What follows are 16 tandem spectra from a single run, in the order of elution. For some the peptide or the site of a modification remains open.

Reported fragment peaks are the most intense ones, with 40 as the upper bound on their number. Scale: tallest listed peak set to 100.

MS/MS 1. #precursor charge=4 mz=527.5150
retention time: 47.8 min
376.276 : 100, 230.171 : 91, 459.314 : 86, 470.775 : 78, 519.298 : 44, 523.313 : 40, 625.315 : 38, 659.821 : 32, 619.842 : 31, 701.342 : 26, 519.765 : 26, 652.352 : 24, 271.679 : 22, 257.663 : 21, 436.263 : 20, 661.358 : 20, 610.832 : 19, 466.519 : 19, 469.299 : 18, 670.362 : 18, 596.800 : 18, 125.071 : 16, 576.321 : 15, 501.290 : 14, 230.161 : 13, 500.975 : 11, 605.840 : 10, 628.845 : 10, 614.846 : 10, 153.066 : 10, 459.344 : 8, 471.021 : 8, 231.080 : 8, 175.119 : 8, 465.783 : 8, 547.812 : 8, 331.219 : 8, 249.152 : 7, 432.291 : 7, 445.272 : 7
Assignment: (+229.16)-TSTPVRS(+79.97)PGGSTM(+15.99)M(+15.99)K(+229.16) - 98%
Modified residues: a TMT 6/10/11-plex tag on the N-terminus, phosphorylation on S7, oxidation on M13, oxidation on M14 and a TMT 6/10/11-plex tag on K15
Calculated mass: 2106.0256 Da
From protein: Paralemmin-1 (Palm, Q9Z0P4)
Measured neutral mass: 2106.031 Da
Peak annotations: 376.276 [y1], 230.171 [whole tag], 459.314 [y2-CH4SO], 470.775 [b7-H3PO4++], 519.298 [b3], 523.313 [y2], 625.315 [b10++], 659.821 [b11-H2O++], 619.842 [b11-H3PO4++], 519.765 [b7++], 436.263 [b6++], 670.362 [b12-H3PO4++], 596.800 [b9++], 576.321 [b10-H3PO4++], 501.290 [b3-H2O], 547.812 [b9-H3PO4++], 331.219 [b1]

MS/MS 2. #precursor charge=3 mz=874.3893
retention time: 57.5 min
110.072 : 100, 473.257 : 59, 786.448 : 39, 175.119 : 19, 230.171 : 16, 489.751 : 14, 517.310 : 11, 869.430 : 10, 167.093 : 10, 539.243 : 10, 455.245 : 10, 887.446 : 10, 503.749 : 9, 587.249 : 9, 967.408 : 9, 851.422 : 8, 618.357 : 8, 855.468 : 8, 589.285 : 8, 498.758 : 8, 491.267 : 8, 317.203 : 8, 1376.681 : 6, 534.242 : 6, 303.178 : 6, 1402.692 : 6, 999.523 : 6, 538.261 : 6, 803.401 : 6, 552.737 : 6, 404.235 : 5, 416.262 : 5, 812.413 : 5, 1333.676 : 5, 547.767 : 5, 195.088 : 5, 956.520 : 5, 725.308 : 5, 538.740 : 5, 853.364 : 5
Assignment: (+229.16)-SSS(+79.97)PGAGGGHSTSTSTS(+79.97)PATTLQR - 90%
Modified residues: a TMT 6/10/11-plex tag on the N-terminus, phosphorylation on S3 and phosphorylation on S17
Calculated mass: 2620.1370 Da
From protein: IQ motif and SEC7 domain-containing protein 2 (Iqsec2, Q5DU25)
Measured neutral mass: 2620.146 Da
Peak annotations: 110.072 [imm. H], 473.257 [b3-H3PO4], 786.448 [y7], 175.119 [y1], 230.171 [whole tag], 517.310 [y4], 869.430 [b9-H3PO4], 167.093 [int. GH-CO], 503.749 [b10-H3PO4++], 587.249 [b11-H2O++], 967.408 [b9], 618.357 [y5], 855.468 [y8-H3PO4], 317.203 [b1], 303.178 [y2], 552.737 [b10++], 404.235 [b2], 416.262 [y3], 812.413 [b8-H3PO4], 195.088 [int. GH], 956.520 [y9-H3PO4], 725.308 [b5], 853.364 [b7]

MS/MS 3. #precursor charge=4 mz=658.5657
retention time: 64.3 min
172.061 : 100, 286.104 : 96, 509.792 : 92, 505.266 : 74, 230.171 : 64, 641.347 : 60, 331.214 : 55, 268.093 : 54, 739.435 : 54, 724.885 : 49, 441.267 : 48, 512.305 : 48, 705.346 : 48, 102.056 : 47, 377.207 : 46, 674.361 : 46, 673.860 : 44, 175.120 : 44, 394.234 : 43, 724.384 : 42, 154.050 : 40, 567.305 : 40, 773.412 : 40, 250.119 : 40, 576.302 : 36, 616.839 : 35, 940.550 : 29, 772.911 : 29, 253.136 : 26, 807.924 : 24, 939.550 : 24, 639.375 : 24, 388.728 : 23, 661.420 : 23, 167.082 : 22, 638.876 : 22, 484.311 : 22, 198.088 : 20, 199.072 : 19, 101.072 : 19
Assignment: (+229.16)-M(+15.99)QAESQS(+79.97)PTNVDLEDK(+229.16)ER - 65%; else (+229.16)-M(+15.99)QAES(+79.97)QSPTNVDLEDK(+229.16)ER - 30%
Same sequence; the site is what is uncertain.
From protein: 182 kDa tankyrase-1-binding protein (Tnks1bp1, P58871)
Measured neutral mass: 2630.234 Da
Peak annotations (first sequence): 509.792 [y6++], 505.266 [b2], 230.171 [whole tag], 641.347 [b4-CH4SO], 331.214 [y3++], 724.885 [y10++ isotope], 441.267 [b2-CH4SO], 512.305 [b3-CH4SO], 705.346 [b4], 102.056 [imm. E], 377.207 [b1], 674.361 [y9++ isotope], 673.860 [y9++], 175.120 [y1], 724.384 [y10++], 567.305 [y7++], 773.412 [y11++ isotope], 576.302 [b3], 616.839 [y8++], 772.911 [y11++], 388.728 [y4++], 661.420 [y3], 101.072 [imm. Q]

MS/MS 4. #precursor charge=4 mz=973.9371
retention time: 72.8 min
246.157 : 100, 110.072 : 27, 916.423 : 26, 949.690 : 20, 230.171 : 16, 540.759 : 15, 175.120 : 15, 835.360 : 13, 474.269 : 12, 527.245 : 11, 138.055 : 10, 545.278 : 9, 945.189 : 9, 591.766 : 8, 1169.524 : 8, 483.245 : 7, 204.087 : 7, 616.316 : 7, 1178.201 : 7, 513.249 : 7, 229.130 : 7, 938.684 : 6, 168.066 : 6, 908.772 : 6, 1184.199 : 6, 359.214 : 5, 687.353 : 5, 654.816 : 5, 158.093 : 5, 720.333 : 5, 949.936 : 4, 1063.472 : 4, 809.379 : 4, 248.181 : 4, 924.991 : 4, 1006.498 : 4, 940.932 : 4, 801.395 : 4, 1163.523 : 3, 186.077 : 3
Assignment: (+229.16)-EGEAAGGDHETESTS(+79.97)DK(+229.16)ETDIDDRYGDLDAR - 30%; else (+229.16)-EGEAAGGDHETES(+79.97)TSDK(+229.16)ETDIDDRYGDLDAR - 25%; else (+229.16)-EGEAAGGDHET(+79.97)ESTSDK(+229.16)ETDIDDRYGDLDAR - 15%; else (+229.16)-EGEAAGGDHETEST(+79.97)SDK(+229.16)ETDIDDRYGDLDAR - 15%; else another sequence or form - 15%
Same sequence; the site is what is uncertain.
From protein: Phosphatidate cytidylyltransferase 1 (Cds1, P98191)
Measured neutral mass: 3891.719 Da
Peak annotations (first sequence): 246.157 [y2], 110.072 [imm. H], 916.423 [b8], 230.171 [whole tag], 540.759 [y9++], 175.120 [y1], 835.360 [b15-H3PO4++], 474.269 [y4], 527.245 [b9++], 545.278 [b3], 591.766 [b10++], 483.245 [y8++], 616.316 [b4], 229.130 [y2-NH3], 359.214 [b1], 687.353 [b5], 654.816 [y11++], 158.093 [y1-NH3], 809.379 [y7], 801.395 [b7]

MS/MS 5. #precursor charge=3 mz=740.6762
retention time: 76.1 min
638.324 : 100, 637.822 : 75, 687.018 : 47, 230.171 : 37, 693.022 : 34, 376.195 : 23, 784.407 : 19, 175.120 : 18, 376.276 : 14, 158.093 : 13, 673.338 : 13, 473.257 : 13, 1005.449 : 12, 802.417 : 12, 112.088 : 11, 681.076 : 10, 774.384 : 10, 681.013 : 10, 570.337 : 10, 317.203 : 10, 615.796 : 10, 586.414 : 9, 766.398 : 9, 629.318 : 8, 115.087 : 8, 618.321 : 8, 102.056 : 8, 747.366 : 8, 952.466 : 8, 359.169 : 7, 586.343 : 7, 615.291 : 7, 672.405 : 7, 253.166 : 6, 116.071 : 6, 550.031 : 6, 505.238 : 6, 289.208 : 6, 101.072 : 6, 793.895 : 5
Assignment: (+229.16)-SSS(+79.97)LM(+15.99)DIREEELEGGSR - 50%; else (+229.16)-SS(+79.97)SLM(+15.99)DIREEELEGGSR - 40%
Same sequence; the site is what is uncertain.
From protein: Alsin (Als2, Q920R0)
Measured neutral mass: 2219.007 Da
Peak annotations (first sequence): 638.324 [y11++ isotope], 637.822 [y11++], 230.171 [whole tag], 376.195 [y4], 175.120 [y1], 158.093 [y1-NH3], 473.257 [b3-H3PO4], 1005.449 [y9], 112.088 [imm. R-NH3], 317.203 [b1], 618.321 [y6], 102.056 [imm. E], 747.366 [y7], 359.169 [y4-NH3], 586.343 [b4-H3PO4], 505.238 [y5], 289.208 [a1]

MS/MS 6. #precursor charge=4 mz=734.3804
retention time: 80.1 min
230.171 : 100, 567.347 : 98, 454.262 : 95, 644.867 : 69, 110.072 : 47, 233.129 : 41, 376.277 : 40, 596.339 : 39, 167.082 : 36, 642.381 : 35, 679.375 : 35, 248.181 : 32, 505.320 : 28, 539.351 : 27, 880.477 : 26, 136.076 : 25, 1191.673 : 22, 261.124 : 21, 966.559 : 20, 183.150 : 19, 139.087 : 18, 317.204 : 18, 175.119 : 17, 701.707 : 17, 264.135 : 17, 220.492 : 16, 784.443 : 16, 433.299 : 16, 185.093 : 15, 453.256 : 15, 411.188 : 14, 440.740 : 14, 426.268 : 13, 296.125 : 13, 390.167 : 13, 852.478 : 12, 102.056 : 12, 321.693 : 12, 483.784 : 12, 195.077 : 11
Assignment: (+229.16)-SHIPSEPYEPIS(+79.97)PPQGPAVHEK(+229.16) - 90%; else (+229.16)-SHIPSEPY(+79.97)EPISPPQGPAVHEK(+229.16) - 5%
Same sequence; the site is what is uncertain.
Modified residues: a TMT 6/10/11-plex tag on the N-terminus, phosphorylation on S12 and a TMT 6/10/11-plex tag on K22
Calculated mass: 2933.4730 Da
From protein: Nuclear receptor corepressor 1 (Ncor1, Q60974)
Measured neutral mass: 2933.492 Da
Peak annotations (first sequence): 230.171 [whole tag], 567.347 [b3], 454.262 [b2], 644.867 [y10++], 110.072 [imm. H], 233.129 [int. PY-CO], 376.277 [y1], 596.339 [y9++], 167.082 [int. PS-H2O], 642.381 [y3], 679.375 [y11-H3PO4++], 505.320 [y2], 539.351 [a3], 880.477 [b6], 136.076 [imm. Y], 1191.673 [y9], 261.124 [int. PY], 966.559 [y7], 317.204 [b1], 784.443 [y13-H3PO4++], 185.093 [int. PS], 411.188 [int. PSEP], 440.740 [b6++], 426.268 [a2], 390.167 [int. EPY], 852.478 [a6], 102.056 [imm. E], 321.693 [y3++], 483.784 [y7++]

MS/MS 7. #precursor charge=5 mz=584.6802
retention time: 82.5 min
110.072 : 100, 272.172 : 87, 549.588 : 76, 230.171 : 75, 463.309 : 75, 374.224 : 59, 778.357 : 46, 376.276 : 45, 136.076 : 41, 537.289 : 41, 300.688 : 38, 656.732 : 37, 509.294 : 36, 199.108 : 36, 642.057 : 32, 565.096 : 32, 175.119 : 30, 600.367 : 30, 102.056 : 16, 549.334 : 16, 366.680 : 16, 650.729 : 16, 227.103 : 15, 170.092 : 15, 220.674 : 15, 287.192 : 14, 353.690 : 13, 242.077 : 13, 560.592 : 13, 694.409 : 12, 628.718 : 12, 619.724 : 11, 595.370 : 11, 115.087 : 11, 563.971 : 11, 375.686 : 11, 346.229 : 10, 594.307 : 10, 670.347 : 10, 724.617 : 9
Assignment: (+229.16)-GSYGS(+79.97)DPEEEEYRQQLAAHSK(+229.16) - 90%
Modified residues: a TMT 6/10/11-plex tag on the N-terminus, phosphorylation on S5 and a TMT 6/10/11-plex tag on K21
Calculated mass: 2918.3489 Da
From protein: Tight junction protein 2 (Tjp2, Q9Z0U1)
Measured neutral mass: 2918.365 Da
Peak annotations: 110.072 [imm. H], 230.171 [whole tag], 463.309 [y2], 374.224 [b2], 778.357 [b6-H3PO4], 376.276 [y1], 136.076 [imm. Y], 537.289 [b3], 300.688 [y3++], 509.294 [a3], 199.108 [int. PE-CO], 600.367 [y3], 102.056 [imm. E], 227.103 [int. PE], 287.192 [b1], 346.229 [a2], 594.307 [b4]

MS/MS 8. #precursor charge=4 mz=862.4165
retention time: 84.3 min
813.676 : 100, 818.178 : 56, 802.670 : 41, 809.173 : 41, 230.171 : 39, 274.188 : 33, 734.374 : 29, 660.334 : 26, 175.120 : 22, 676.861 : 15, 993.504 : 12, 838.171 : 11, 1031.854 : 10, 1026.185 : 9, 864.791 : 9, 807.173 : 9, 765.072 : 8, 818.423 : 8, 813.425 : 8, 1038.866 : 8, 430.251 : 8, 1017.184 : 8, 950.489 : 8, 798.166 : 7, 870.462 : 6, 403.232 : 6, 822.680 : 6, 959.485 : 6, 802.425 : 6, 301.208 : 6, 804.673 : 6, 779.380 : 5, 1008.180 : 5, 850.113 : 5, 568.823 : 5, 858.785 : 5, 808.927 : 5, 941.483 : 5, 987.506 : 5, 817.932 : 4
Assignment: (+229.16)-AEGYEK(+229.16)TDDVS(+79.97)EK(+229.16)TS(+79.97)LADQEEVR - 55%; else (+229.16)-AEGYEK(+229.16)TDDVS(+79.97)EK(+229.16)T(+79.97)SLADQEEVR - 25%; else (+229.16)-AEGYEK(+229.16)TDDVSEK(+229.16)T(+79.97)S(+79.97)LADQEEVR - 20%
Same sequence; the site is what is uncertain.
From protein: Phospholipid-transporting ATPase IA (Atp8a1, P70704)
Measured neutral mass: 3445.637 Da
Peak annotations (first sequence): 230.171 [whole tag], 274.188 [y2], 734.374 [b9++], 660.334 [y5], 175.120 [y1], 676.861 [b8++], 818.423 [b11-H3PO4++], 430.251 [b2], 403.232 [y3], 959.485 [y8], 301.208 [b1], 779.380 [b5], 568.823 [b6++]

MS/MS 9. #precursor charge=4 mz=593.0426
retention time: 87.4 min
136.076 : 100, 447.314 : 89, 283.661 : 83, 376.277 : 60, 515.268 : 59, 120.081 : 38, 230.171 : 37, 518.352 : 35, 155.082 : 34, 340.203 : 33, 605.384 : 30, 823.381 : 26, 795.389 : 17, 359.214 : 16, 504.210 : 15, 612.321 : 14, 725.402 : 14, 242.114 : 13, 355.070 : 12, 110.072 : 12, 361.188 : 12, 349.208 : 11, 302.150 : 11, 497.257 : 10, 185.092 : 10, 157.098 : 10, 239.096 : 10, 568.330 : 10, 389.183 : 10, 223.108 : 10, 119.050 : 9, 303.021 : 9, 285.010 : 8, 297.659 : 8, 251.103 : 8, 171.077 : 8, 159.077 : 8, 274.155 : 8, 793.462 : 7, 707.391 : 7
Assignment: (+229.16)-ESS(+79.97)PLYSPGFSDSTSAAK(+229.16) - 75%; else (+229.16)-ES(+79.97)SPLYSPGFSDSTSAAK(+229.16) - 20%
Same sequence; the site is what is uncertain.
From protein: Microtubule-associated protein 1B (Map1b, P14873)
Measured neutral mass: 2368.141 Da
Peak annotations (first sequence): 136.076 [imm. Y], 447.314 [y2], 376.277 [y1], 515.268 [b3-H3PO4], 120.081 [imm. F], 230.171 [whole tag], 518.352 [y3], 155.082 [int. PG], 605.384 [y4], 823.381 [b5], 795.389 [a5], 359.214 [b1], 504.210 [int. PGFSD], 612.321 [b4-H3PO4], 725.402 [b5-H3PO4], 242.114 [int. SPG], 302.150 [int. PGF], 185.092 [int. SP], 157.098 [int. SP-CO], 389.183 [int. SPGF], 223.108 [int. YS-CO], 251.103 [int. YS], 159.077 [int. SA], 793.462 [y6]

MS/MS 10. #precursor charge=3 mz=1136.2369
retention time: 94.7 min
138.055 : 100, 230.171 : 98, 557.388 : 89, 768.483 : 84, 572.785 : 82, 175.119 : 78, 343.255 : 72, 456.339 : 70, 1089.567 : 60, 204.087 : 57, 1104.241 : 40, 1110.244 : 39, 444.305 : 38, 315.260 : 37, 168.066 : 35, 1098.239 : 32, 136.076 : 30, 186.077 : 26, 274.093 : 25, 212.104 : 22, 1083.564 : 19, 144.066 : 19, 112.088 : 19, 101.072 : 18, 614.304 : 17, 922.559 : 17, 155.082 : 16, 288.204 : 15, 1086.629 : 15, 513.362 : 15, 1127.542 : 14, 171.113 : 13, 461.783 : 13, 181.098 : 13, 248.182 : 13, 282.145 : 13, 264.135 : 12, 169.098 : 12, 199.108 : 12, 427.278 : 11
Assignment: (+229.16)-LLTPNPGYGTQVGTSPAPTT(+79.97)PTEEEDLRR - 70%; else (+229.16)-LLTPNPGYGTQVGTS(+79.97)PAPTTPTEEEDLRR - 10%; else another sequence or form - 20%
Same sequence; the site is what is uncertain.
Measured neutral mass: 3405.689 Da
Peak annotations (first sequence): 230.171 [whole tag], 557.388 [b3], 768.483 [b5], 572.785 [y9++], 175.119 [y1], 343.255 [b1], 456.339 [b2], 444.305 [y3], 315.260 [a1], 136.076 [imm. Y], 212.104 [int. PN], 112.088 [imm. R-NH3], 101.072 [imm. Q], 614.304 [y10-H3PO4++], 922.559 [b7], 155.082 [int. PG], 1127.542 [y9-NH3], 171.113 [int. TP-CO], 181.098 [int. TP-H2O], 169.098 [int. PA], 199.108 [int. TP], 427.278 [y3-NH3]

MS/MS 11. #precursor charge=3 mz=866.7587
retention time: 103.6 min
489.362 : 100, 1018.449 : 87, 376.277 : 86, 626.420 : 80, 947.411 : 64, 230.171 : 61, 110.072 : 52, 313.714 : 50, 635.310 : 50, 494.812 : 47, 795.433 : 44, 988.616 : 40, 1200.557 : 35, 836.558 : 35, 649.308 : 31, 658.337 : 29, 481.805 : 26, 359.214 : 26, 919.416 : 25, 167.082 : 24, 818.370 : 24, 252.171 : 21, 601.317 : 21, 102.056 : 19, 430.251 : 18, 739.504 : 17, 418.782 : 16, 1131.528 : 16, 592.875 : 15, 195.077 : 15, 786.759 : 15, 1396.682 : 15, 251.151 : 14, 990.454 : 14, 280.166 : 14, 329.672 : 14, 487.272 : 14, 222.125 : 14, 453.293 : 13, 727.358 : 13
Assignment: (+229.16)-EAGNGC(+57.02)EAIS(+79.97)PVTS(+79.97)PLHLK(+229.16) - 90%; else (+229.16)-EAGNGC(+57.02)EAISPVT(+79.97)S(+79.97)PLHLK(+229.16) - 5%
Same sequence; the site is what is uncertain.
Modified residues: a TMT 6/10/11-plex tag on the N-terminus, carbamidomethylation on C6, phosphorylation on S10, phosphorylation on S14 and a TMT 6/10/11-plex tag on K19
Calculated mass: 2597.2368 Da
From protein: Protocadherin-19 (Pcdh19, Q80TF3)
Measured neutral mass: 2597.254 Da
Peak annotations (first sequence): 489.362 [y2], 1018.449 [b8], 376.277 [y1], 626.420 [y3], 947.411 [b7], 230.171 [whole tag], 110.072 [imm. H], 313.714 [y3++], 1200.557 [b10-H3PO4], 836.558 [y5], 658.337 [b5], 359.214 [b1], 919.416 [a7], 818.370 [b6], 601.317 [b4], 102.056 [imm. E], 430.251 [b2], 739.504 [y4], 418.782 [y5++], 1131.528 [b9], 1396.682 [b12-H3PO4], 251.151 [int. LH], 990.454 [a8], 487.272 [b3], 453.293 [y6-H3PO4++]

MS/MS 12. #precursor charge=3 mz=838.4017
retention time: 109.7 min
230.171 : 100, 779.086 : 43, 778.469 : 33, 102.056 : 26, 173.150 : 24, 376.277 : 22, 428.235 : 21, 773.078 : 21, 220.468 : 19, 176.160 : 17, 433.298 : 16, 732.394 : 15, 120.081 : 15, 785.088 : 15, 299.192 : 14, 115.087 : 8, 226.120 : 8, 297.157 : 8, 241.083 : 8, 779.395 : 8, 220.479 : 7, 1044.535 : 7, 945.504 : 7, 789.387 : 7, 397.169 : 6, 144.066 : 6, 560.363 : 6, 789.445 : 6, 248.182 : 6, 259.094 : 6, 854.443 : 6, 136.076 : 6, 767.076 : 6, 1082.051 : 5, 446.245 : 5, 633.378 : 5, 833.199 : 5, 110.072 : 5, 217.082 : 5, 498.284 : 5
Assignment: (+229.16)-S(+79.97)EPSLEPESFRS(+79.97)PTFGK(+229.16) - 70%; else (+229.16)-S(+79.97)EPSLEPES(+79.97)FRSPTFGK(+229.16) - 10%; else (+229.16)-SEPS(+79.97)LEPESFRS(+79.97)PTFGK(+229.16) - 5%; else another sequence or form - 15%
Same sequence; the site is what is uncertain.
From protein: Palmitoyltransferase ZDHHC5 (Zdhhc5, Q8VDZ4)
Measured neutral mass: 2512.183 Da
Peak annotations (first sequence): 230.171 [whole tag], 778.469 [y5], 102.056 [imm. E], 376.277 [y1], 428.235 [b2-H3PO4], 433.298 [y2], 732.394 [y11-H3PO4++], 120.081 [imm. F], 945.504 [y15-H3PO4++], 397.169 [b1], 854.443 [b6-H3PO4]

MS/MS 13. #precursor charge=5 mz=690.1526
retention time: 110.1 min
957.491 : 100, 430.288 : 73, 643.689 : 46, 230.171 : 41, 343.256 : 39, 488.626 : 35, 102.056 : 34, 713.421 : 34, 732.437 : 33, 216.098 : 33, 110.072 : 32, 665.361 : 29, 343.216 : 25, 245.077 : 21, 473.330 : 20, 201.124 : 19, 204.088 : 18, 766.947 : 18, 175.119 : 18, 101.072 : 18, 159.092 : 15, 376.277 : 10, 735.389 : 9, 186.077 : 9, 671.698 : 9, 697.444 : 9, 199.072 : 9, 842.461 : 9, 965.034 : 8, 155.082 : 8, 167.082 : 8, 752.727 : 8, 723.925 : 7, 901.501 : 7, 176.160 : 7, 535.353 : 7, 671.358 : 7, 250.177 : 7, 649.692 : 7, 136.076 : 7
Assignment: (+229.16)-LSPWEDLSQAPTM(+15.99)DS(+79.97)PLEK(+229.16)NPRPAGR - 85%; else another sequence or form - 15%
Modified residues: a TMT 6/10/11-plex tag on the N-terminus, oxidation on M13, phosphorylation on S15 and a TMT 6/10/11-plex tag on K19
Calculated mass: 3445.7107 Da
From protein: Phospholipid phosphatase-related protein type 2 (Plppr2, Q8VCY8)
Measured neutral mass: 3445.727 Da
Peak annotations: 957.491 [b6], 430.288 [b2], 230.171 [whole tag], 343.256 [b1], 488.626 [y11+++], 102.056 [imm. E], 713.421 [b4], 732.437 [y11++], 216.098 [int. SQ], 245.077 [int. ED], 201.124 [int. LS], 766.947 [y12-H3PO4++], 175.119 [y1], 101.072 [imm. Q], 159.092 [imm. W], 697.444 [int. PLEK(+229.16)], 842.461 [b5], 723.925 [y11-NH3++]

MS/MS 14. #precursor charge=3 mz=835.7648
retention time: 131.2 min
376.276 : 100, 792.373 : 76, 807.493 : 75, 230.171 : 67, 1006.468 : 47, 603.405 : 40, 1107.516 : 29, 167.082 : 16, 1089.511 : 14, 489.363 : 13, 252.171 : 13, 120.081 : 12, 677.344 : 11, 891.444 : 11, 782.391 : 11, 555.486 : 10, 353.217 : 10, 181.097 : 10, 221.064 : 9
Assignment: (+229.16)-FNGEDVDTIS(+79.97)PTLGFNIK(+229.16) - 85%; else (+229.16)-FNGEDVDTISPT(+79.97)LGFNIK(+229.16) - 10%
Same sequence; the site is what is uncertain.
Modified residues: a TMT 6/10/11-plex tag on the N-terminus, phosphorylation on S10 and a TMT 6/10/11-plex tag on K18
Calculated mass: 2504.2606 Da
From protein: ADP-ribosylation factor-like protein 2 (Arl2, Q9D0J4)
Measured neutral mass: 2504.273 Da
Peak annotations (first sequence): 376.276 [y1], 792.373 [b5], 807.493 [y5], 230.171 [whole tag], 1006.468 [b7], 603.405 [y3], 1107.516 [b8], 1089.511 [b8-H2O], 489.363 [y2], 120.081 [imm. F], 677.344 [b4], 891.444 [b6]

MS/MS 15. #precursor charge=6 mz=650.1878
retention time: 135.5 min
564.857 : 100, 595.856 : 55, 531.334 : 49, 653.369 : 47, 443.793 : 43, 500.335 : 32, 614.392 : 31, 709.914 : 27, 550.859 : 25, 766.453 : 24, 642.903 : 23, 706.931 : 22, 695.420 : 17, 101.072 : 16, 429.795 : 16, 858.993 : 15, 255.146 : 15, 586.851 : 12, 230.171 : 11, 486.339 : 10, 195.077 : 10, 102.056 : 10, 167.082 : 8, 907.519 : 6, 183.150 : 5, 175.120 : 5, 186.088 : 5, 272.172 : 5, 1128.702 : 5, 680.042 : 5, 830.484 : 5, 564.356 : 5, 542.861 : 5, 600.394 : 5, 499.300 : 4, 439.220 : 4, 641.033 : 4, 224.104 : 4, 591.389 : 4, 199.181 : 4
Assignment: (+229.16)-K(+229.16)IGELEVGQM(+15.99)ENIS(+79.97)PGQIIDEPIRPVNIPR - 99%
Modified residues: a TMT 6/10/11-plex tag on the N-terminus, a TMT 6/10/11-plex tag on K1, oxidation on M10 and phosphorylation on S14
Calculated mass: 3895.0684 Da
From protein: Unconventional myosin-Va (Myo5a, Q99104)
Measured neutral mass: 3895.083 Da
Peak annotations: 564.857 [b6++], 595.856 [y10++], 531.334 [y9++], 653.369 [y11++], 443.793 [b4++], 500.335 [b5++], 614.392 [b7++], 709.914 [y12++], 766.453 [y13++], 642.903 [b8++], 706.931 [b9++], 695.420 [y6], 101.072 [imm. Q], 858.993 [y15++], 255.146 [y2-NH3], 586.851 [y10-H2O++], 230.171 [whole tag], 102.056 [imm. E], 907.519 [y16++], 175.120 [y1], 186.088 [int. GQ], 272.172 [y2], 1128.702 [b6], 830.484 [y14++], 499.300 [y4]

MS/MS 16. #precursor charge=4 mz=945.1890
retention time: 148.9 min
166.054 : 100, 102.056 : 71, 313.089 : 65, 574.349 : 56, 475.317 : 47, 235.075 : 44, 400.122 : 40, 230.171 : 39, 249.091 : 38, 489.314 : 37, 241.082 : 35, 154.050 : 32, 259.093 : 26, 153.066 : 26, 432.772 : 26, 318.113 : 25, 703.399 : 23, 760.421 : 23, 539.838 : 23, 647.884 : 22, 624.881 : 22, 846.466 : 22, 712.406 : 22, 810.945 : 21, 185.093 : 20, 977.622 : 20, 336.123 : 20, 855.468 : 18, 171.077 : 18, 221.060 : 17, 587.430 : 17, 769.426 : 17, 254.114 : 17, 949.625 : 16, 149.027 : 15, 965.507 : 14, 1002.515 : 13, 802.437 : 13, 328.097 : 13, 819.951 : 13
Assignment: (+229.16)-K(+229.16)YGGITS(+79.97)FENTAIEVDREIAEEEEESM(+15.99)M(+15.99) - 85%; else (+229.16)-K(+229.16)YGGIT(+79.97)SFENTAIEVDREIAEEEEESM(+15.99)M(+15.99) - 5%
Same sequence; the site is what is uncertain.
Modified residues: a TMT 6/10/11-plex tag on the N-terminus, a TMT 6/10/11-plex tag on K1, phosphorylation on S7, oxidation on M27 and oxidation on M28
Calculated mass: 3776.7092 Da
From protein: Sodium-dependent proline transporter (Slc6a7, Q6PGE7)
Measured neutral mass: 3776.727 Da
Peak annotations (first sequence): 166.054 [y1], 102.056 [imm. E], 313.089 [y2], 574.349 [b7-H3PO4++], 235.075 [int. SM(+15.99)], 400.122 [y3], 230.171 [whole tag], 249.091 [y2-CH4SO], 489.314 [b5++], 241.082 [int. EE-H2O], 259.093 [int. EE], 432.772 [b4++], 539.838 [b6++], 647.884 [b8-H3PO4++], 712.406 [b9-H3PO4++], 977.622 [b5], 336.123 [y3-CH4SO], 855.468 [b12-H3PO4++], 587.430 [b1], 769.426 [b10-H3PO4++], 949.625 [a5], 819.951 [b11-H3PO4++]

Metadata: Species of origin: Mus musculus. The sample: method: TMT labelled, phosphopeptide enrichment, LC-MS/MS. Protease for the digest: trypsin. Fragmentation was carried out by HCD.